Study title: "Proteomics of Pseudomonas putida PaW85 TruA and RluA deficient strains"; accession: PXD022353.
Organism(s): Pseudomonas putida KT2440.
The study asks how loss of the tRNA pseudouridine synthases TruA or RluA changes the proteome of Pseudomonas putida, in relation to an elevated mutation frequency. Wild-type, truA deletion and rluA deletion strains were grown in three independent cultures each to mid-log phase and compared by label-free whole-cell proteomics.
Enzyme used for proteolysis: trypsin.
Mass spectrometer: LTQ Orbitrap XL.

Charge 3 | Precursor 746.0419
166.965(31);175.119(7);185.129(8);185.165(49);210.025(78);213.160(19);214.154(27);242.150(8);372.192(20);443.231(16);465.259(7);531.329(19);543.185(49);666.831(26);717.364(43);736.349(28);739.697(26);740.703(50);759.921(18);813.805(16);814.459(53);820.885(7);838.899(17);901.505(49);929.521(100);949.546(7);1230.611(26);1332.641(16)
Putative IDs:
* LANGSIYQGQRGSQPLFEDR	low
Annotated peaks: 175.119 [y1], 185.129 [b2], 443.231 [b5], 1332.641 [b13], 666.831 [b13++]